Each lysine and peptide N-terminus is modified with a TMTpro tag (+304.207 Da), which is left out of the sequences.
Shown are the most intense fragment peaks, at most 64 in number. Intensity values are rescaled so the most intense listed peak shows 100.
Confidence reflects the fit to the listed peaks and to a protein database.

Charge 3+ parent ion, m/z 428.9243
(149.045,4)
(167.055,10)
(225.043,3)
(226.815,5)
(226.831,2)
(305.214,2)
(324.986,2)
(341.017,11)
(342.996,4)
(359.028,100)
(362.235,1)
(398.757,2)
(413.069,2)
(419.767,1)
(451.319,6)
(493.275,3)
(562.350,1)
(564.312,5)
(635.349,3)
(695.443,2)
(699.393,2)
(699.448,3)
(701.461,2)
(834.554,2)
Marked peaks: 451.319 y_1, 564.312 b_3, 635.349 b_4, 493.275 b_2, 305.214 tag ion, 562.350 y_2-NH3, 362.235 b_1
Match: GMAAAQK (90%)
Modified residues: only the fixed ones
Precursor error: -0.5 ppm
Explained intensity: 12%
Protein: cysteine desulfurase (spl1, Q6MNP8)
Position in protein: 126-132
Protein's organism: Bdellovibrio bacteriovorus
Measured neutral mass: 1283.751 Da

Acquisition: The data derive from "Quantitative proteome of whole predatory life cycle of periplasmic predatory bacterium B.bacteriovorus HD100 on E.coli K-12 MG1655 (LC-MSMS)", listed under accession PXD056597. The biological material was derived from Bdellovibrio bacteriovorus HD100. Recorded for this sample: strain: HD100 and K-12 MG1655; material: cell pellet; genotype: wild type; medium: Ca/HEPES buffer. Peptides were produced with trypsin as the protease. Spectra from Orbitrap Fusion Lumos.